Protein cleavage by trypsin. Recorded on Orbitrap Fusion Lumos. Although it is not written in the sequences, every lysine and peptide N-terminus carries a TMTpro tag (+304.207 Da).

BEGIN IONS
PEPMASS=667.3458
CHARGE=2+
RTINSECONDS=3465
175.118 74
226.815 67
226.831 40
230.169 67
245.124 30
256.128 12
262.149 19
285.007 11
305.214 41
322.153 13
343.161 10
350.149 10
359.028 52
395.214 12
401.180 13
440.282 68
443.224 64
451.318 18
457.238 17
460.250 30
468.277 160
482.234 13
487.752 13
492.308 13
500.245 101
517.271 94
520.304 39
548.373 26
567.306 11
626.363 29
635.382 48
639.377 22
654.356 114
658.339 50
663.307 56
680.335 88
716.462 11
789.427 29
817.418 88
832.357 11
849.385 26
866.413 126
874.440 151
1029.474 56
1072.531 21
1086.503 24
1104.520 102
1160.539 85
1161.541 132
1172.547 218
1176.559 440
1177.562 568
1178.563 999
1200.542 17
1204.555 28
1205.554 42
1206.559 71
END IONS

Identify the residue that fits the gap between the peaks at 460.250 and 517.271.
The two peaks differ by 57.021; this matches glycine (G), residue mass 57.021.

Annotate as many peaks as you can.
175.12 is y1 | 245.12 is y2-NH3 | 256.13 is int(GPT) | 262.15 is y2 | 305.21 is cleaved tag | 343.16 is int(GPTS) | 440.28 is a1 | 443.22 is y4-NH3 | 460.25 is y4 | 468.28 is b1 | 500.25 is y5-NH3 | 517.27 is y5 | 626.36 is a2 | 654.36 is b2 | 658.34 is p-H2O++ | 663.31 is y6-NH3 | 680.34 is y6 | 789.43 is a3 | 817.42 is b3 | 849.39 is y7-NH3 | 866.41 is y7 | 874.44 is b4 | 1072.53 is b6

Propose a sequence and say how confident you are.
- YWYGPTSR	99%

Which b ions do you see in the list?
b1, b2, b3, b4 and b6.

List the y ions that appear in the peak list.
y1, y2, y4, y5, y6 and y7.

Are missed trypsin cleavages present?
It has none.